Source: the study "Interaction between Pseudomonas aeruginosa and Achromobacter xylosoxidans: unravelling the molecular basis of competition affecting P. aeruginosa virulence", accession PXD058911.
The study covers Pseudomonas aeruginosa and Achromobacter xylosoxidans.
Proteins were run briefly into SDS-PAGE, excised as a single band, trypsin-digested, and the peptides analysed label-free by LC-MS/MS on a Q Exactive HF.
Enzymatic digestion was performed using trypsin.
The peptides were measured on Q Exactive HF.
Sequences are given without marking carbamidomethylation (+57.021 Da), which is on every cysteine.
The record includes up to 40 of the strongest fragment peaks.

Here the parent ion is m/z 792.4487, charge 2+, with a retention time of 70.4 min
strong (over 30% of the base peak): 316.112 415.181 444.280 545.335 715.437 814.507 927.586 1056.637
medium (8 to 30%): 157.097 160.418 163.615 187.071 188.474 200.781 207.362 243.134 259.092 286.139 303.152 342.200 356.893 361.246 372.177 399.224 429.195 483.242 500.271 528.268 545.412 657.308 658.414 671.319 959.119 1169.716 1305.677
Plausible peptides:
- VGEEIEIVGITPTVK, probability 99%
Modified residues: none
Molecular formula: C71H122N16O24
Intensity explained: 82%
Bonds covered: 10 of 14
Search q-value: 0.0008
Protein's organism: Alcaligenes xylosoxydans
Peaks accounted for: 157.097 b2; 187.071 int(GE); 243.134 int(EI); 259.092 int(EE); 286.139 b3; 316.112 int(GEE); 342.200 int(EIV); 372.177 int(EEI); 399.224 int(EIVG); 415.181 b4; 444.280 y4; 500.271 a5; 528.268 b5; 545.335 y5; 657.308 b6; 658.414 y6; 715.437 y7; 814.507 y8; 927.586 y9; 1056.637 y10; 1169.716 y11